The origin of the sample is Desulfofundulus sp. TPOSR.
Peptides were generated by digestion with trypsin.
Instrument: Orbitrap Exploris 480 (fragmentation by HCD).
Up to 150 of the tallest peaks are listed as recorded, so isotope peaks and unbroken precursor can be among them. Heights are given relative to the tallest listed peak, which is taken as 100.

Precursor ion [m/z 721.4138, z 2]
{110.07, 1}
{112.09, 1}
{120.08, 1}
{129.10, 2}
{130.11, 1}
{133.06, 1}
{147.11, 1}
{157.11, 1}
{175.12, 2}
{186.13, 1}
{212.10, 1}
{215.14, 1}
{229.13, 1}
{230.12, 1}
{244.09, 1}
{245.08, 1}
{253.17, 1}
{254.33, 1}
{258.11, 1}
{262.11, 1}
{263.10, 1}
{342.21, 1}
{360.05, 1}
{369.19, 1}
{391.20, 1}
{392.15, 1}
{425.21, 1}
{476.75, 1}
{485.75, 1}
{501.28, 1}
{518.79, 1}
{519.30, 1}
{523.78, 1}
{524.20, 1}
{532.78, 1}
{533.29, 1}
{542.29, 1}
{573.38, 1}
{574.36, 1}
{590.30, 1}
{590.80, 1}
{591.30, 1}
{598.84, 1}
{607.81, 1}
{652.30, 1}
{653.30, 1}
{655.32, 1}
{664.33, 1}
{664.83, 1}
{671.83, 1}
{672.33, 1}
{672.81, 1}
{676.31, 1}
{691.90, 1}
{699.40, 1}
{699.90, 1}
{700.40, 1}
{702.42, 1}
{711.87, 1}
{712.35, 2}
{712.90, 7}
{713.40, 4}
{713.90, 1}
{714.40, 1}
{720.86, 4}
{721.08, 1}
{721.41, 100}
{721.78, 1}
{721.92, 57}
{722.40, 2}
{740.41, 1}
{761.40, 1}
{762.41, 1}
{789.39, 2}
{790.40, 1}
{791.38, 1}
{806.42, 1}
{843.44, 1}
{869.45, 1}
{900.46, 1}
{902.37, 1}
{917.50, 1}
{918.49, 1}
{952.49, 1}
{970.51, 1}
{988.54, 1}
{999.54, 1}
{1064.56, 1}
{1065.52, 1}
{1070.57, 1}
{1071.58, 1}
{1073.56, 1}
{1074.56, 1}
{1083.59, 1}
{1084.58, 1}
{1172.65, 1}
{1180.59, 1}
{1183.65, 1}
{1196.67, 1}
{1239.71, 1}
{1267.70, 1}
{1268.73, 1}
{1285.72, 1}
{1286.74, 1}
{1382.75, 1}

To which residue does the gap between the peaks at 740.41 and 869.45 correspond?
The two peaks differ by 129.04; this matches glutamate (E), residue mass 129.04.

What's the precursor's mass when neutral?
1440.813 Da = 2 × (m/z − 1.00728).

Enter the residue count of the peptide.
Number of residues: 14.

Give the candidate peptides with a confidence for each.
1. RLVGGAGEETILAR - firm, 99%

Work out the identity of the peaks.
175.12 [y1], 573.38 [y5], 702.42 [y6], 1073.56 [y11], 1172.65 [y12], 1285.72 [y13], 740.41 [b8], 869.45 [b9], 970.51 [b10], 485.75 [b10^2], 1083.59 [b11], 542.29 [b11^2], 1196.67 [b12], 598.84 [b12^2], 1267.70 [b13], 157.11 [y1-H2O], 229.13 [y2-NH3], 342.21 [y3-NH3], 253.17 [b2-NH3], 952.49 [b10-H2O], 476.75 [b10-H2O^2], 712.90 [parent-NH3^2], 721.41 [parent^2], 258.11 [int AGE], 112.09 [imm R-NH3], 713.40 [parent-NH3^2 isotope], 713.90 [parent-NH3^2 2nd isotope], 721.92 [parent^2 isotope], 1074.56 [y11 isotope]

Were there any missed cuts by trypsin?
n = 1; after R1.

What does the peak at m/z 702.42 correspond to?
m/z 702.42 is labelled y6, which refers to the last 6 residues (ETILAR), charge 1+.

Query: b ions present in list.
b8, b9, b10, b11, b12 and b13.